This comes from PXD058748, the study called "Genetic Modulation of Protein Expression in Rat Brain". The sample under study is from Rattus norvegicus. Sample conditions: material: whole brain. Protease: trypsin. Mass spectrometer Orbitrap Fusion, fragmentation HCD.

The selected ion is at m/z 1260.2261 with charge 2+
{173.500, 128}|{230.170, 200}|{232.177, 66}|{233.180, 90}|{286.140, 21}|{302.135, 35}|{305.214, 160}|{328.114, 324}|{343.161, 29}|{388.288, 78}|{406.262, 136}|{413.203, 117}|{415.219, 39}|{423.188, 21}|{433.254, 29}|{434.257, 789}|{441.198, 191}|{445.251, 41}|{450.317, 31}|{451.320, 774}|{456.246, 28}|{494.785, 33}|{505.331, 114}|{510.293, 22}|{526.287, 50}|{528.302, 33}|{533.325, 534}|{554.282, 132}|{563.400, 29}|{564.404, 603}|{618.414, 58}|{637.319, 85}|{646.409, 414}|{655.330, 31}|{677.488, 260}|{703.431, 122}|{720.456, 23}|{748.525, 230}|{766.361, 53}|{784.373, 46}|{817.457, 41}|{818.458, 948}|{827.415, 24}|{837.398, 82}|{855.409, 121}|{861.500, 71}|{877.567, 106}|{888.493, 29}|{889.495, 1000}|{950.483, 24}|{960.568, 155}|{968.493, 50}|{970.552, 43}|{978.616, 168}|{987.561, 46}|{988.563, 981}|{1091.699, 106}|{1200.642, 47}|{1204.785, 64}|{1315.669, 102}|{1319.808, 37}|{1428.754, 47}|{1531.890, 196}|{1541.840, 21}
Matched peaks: y1 (451.320), y2 (564.404), y3 (677.488), y4 (748.525), y5 (877.567), y6 (978.616), y7 (1091.699), y8 (1204.785), y9 (1319.808), y11 (1531.890), b1 (434.257), b2 (533.325), b3 (646.409), b4 (703.431), b5 (818.458), b6 (889.495), b7 (988.563), b9 (1200.642), b10 (1315.669), b11 (1428.754), b12 (1541.840), b7-H2O (970.552), a1 (406.262), a2 (505.331), a3 (618.414), a6 (861.500), a7 (960.568), internal LGD (286.140), internal TEA (302.135), internal PDD (328.114), internal GDAV (343.161), internal LTEA (415.219), internal PDDI (441.198), internal PDDIL (554.282), internal PDDILT (655.330), whole tag (305.214)
Putative peptide: [TMTpro]-EVLGDAVPDDILTEAILK[TMTpro] (99%)
Formula: C101[13C]14H193N21[15N]4O36
Monoisotopic mass: 2518.4391 Da
Bonds covered: 16 of 17